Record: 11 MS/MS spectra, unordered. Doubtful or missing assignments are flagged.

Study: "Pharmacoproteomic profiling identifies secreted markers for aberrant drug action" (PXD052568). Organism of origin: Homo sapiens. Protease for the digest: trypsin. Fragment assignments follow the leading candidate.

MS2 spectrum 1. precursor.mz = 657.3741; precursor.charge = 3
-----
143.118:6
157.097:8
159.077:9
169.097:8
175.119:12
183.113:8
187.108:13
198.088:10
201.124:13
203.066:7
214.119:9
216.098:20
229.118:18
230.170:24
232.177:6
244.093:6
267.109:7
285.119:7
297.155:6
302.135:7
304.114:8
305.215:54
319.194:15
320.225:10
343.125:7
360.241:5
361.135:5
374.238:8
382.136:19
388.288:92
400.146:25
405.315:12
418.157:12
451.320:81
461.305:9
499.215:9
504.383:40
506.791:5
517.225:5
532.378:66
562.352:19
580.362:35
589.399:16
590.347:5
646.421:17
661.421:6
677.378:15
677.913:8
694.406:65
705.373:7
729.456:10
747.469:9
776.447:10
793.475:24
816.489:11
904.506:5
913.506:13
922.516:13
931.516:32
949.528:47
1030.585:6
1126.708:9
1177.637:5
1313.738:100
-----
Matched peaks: no assignments
Possible peptides: no reliable match

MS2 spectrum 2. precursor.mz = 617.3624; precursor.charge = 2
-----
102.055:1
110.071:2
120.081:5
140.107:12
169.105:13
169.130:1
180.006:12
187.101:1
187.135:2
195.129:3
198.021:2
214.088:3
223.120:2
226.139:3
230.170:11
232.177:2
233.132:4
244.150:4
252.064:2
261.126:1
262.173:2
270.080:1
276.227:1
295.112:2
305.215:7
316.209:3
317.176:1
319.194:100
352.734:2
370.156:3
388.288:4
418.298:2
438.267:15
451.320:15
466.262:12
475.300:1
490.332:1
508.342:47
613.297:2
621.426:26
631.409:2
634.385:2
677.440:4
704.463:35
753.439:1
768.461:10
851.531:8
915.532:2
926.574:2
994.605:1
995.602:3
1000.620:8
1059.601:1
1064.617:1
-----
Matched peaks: no assignments
Possible peptides: unknown

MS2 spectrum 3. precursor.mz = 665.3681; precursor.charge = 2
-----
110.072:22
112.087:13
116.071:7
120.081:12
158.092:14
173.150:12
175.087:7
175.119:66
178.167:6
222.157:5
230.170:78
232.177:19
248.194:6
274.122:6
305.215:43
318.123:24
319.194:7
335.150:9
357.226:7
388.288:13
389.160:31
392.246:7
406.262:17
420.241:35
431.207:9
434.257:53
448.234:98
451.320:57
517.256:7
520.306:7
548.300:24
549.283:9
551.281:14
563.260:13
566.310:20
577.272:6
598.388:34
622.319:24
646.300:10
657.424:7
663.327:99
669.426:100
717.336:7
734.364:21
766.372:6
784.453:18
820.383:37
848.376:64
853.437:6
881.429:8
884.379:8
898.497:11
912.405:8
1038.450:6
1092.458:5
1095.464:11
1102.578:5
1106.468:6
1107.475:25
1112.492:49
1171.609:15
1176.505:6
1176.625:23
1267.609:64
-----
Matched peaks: no assignments
Possible peptides: no reliable match

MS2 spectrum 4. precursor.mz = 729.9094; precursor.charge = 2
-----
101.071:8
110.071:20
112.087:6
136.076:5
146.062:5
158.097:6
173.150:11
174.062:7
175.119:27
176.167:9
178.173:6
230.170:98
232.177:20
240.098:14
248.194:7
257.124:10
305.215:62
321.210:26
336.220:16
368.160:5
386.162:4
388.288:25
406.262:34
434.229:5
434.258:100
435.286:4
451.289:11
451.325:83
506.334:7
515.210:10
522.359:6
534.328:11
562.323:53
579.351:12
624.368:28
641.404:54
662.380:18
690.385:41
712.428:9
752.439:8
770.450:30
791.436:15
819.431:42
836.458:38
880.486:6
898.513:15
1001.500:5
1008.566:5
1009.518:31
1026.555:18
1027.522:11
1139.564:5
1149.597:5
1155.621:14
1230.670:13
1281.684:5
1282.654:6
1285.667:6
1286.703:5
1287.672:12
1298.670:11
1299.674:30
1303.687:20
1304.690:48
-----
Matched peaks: no assignments
Possible peptides: no peptide assigned

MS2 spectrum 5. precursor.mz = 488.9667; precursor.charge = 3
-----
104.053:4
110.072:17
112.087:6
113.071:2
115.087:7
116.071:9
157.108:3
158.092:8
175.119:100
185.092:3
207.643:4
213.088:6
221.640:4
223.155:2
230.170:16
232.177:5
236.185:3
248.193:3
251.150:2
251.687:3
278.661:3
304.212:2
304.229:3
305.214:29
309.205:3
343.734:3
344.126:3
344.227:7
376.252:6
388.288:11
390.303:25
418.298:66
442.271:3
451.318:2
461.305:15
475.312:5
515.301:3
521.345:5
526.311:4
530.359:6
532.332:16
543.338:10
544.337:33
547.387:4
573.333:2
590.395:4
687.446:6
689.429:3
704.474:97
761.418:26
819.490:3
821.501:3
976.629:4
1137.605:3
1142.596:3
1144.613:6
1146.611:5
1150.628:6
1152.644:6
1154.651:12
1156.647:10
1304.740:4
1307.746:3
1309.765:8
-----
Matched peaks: M immonium (104.053); R-NH3 immonium (112.087); y(1)-H2O (157.108); y(1)-NH3 (158.092); y(1) (175.119); int. PD-CO (185.092); int. PD (213.088); y(2)++ (304.212); tag ion (305.214); int. MPD (344.126); y(3)-NH3++ (344.227); a(1) (390.303); b(1) (418.298); a(2) (521.345); int. PK(+304.21) (530.359); y(2)-NH3 (590.395); y(3)-NH3 (687.446); y(3) (704.474); b(4) (761.418)
Possible peptides: {"(+304.21)-LMPDPK(+304.21)R": "fairly high, 85%"}
Modified residues: a TMTpro tag on the N-terminus and a TMTpro tag on K6
Bonds covered: 4 of 6
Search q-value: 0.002
Stretches of unproven order: M2-D4

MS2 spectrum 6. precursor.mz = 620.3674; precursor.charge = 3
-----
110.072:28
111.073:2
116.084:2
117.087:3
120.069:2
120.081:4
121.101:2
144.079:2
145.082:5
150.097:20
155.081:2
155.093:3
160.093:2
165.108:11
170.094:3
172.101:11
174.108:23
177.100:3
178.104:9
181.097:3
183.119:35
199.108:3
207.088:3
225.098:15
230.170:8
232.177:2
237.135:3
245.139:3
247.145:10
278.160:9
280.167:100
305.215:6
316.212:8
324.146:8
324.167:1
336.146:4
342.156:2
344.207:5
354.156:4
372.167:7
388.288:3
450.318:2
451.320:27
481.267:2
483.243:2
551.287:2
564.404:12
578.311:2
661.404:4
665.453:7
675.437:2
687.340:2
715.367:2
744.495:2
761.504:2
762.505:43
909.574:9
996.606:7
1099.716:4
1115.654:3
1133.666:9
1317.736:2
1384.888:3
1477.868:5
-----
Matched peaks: no assignments
Possible peptides: no reliable match

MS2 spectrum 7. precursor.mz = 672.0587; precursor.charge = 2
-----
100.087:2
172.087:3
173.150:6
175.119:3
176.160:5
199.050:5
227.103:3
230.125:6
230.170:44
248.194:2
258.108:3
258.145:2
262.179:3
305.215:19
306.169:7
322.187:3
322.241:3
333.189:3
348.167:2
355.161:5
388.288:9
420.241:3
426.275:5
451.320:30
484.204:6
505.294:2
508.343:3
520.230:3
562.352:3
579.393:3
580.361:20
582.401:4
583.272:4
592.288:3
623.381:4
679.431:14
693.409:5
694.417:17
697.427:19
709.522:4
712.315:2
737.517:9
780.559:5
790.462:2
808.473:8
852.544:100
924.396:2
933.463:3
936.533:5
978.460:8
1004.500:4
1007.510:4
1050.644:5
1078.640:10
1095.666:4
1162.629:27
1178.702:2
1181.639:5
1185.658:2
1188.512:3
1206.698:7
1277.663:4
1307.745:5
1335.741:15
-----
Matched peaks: no assignments
Possible peptides: unidentified

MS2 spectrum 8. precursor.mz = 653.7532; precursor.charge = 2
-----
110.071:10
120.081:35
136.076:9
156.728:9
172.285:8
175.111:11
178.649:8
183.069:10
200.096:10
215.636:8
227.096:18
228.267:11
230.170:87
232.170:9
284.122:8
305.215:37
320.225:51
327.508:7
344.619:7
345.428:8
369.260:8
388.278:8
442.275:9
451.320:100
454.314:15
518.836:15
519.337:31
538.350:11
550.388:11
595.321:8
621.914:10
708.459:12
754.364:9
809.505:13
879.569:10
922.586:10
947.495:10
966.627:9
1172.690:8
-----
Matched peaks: no assignments
Possible peptides: unassigned

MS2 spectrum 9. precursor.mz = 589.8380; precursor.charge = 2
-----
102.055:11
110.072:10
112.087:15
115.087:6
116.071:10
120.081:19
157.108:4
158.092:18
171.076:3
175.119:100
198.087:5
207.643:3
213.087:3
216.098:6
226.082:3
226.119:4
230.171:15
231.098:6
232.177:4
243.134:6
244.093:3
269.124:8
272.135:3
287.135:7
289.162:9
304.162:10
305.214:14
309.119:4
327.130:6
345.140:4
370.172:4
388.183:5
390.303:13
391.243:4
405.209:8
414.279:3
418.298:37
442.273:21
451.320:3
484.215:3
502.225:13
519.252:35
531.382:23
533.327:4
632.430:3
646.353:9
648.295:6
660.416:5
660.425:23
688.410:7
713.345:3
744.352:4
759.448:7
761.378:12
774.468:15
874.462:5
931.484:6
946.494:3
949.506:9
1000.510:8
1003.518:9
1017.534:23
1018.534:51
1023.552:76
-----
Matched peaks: E immonium (102.055); R-NH3 immonium (112.087); y(1)-H2O (157.108); y(1)-NH3 (158.092); y(1) (175.119); int. NT-H2O (198.087); int. TE-H2O (213.087); int. NT (216.098); int. EN-H2O (226.082); int. TE (231.098); int. LE (243.134); int. EN (244.093); y(2)-NH3 (287.135); y(2) (304.162); tag ion (305.214); int. ENT-H2O (327.130); int. ENT (345.140); y(3)-NH3 (388.183); a(1) (390.303); y(3) (405.209); b(1) (418.298); y(4)-NH3 (502.225); y(4) (519.252); b(2) (531.382); a(3) (632.430); y(5) (648.295); b(3) (660.425); y(6)-NH3 (744.352); y(6) (761.378); b(4) (774.468)
Possible peptides: {"(+304.21)-LLENTER": "fairly high, 95%"}
Modified residues: a TMTpro tag on the N-terminus
Bonds covered: 6 of 6
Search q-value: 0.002
Stretches of unproven order: none

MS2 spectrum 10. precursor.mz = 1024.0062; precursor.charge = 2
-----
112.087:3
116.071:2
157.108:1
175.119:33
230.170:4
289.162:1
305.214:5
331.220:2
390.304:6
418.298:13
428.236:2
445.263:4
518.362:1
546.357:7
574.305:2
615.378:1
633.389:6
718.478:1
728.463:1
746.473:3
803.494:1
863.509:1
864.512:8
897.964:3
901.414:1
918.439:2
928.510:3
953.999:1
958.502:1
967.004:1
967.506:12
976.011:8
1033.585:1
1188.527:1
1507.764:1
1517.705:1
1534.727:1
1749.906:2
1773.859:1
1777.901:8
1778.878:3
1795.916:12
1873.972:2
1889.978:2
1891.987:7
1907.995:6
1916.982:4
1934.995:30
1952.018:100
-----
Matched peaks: no assignments
Possible peptides: none found

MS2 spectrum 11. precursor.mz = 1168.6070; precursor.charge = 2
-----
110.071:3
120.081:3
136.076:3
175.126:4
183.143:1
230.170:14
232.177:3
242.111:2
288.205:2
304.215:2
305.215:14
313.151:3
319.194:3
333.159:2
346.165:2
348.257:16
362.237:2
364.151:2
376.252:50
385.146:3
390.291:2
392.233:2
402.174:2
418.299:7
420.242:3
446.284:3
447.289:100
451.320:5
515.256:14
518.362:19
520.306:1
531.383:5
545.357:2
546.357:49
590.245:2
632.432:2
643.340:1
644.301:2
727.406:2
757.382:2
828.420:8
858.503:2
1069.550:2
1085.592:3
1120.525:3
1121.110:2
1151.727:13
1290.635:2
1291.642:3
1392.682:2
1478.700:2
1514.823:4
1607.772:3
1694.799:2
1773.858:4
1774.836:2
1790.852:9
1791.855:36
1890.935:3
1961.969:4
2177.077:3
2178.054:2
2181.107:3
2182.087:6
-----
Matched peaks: no assignments
Possible peptides: no peptide assigned